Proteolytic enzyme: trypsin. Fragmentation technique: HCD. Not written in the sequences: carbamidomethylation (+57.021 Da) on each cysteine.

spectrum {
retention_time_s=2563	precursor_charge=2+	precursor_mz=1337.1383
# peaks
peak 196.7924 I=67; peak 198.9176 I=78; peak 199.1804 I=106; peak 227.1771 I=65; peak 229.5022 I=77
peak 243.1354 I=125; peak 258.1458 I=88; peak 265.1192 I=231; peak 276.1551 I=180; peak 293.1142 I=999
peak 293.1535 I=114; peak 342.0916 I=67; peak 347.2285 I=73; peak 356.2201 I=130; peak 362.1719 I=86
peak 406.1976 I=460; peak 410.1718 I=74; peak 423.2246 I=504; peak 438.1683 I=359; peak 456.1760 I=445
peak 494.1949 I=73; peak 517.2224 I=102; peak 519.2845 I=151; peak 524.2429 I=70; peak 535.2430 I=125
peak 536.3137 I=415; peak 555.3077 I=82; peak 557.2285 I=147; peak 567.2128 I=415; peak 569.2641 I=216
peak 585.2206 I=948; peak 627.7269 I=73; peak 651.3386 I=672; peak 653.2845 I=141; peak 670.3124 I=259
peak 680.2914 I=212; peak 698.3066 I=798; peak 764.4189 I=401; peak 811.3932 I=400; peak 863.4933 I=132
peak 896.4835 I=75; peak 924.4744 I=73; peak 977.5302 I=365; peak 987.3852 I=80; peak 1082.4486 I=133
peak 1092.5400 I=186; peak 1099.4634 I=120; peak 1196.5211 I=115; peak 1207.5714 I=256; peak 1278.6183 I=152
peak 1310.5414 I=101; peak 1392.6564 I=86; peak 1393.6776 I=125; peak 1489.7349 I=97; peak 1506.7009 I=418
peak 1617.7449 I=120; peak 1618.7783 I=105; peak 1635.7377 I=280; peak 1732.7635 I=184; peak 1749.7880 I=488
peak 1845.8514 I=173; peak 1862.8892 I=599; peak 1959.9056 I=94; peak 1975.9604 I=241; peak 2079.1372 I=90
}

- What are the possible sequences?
  EYYEIILNENNADDNVIDLFEK
Probability: 0.99

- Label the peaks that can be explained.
  199.1804	int II-CO
227.1771	int II
243.1354	int EI
258.1458	y2-H2O
265.1192	a2
276.1551	y2
293.1142	b2
356.2201	int EII
406.1976	y3-NH3
423.2246	y3
438.1683	b3-H2O
456.1760	b3
519.2845	y4-NH3
536.3137	y4
557.2285	a4
567.2128	b4-H2O
569.2641	int YYEI
585.2206	b4
651.3386	y5
670.3124	a5
680.2914	b5-H2O
698.3066	b5
764.4189	y6
811.3932	b6
863.4933	y7
924.4744	b7
977.5302	y8
1092.5400	y9
1207.5714	y10
1278.6183	y11
1392.6564	y12
1506.7009	y13
1617.7449	y14-H2O
1635.7377	y14
1732.7635	y15-NH3
1749.7880	y15
1845.8514	y16-NH3
1862.8892	y16
1975.9604	y17

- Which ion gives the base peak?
  m/z 293.1142: b2, the first 2 residues (EY), charge 1+.

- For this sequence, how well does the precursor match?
  Calculated m/z: 1337.1320; error: +4.7 ppm.

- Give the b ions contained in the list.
  b2, b3, b4, b5, b6 and b7.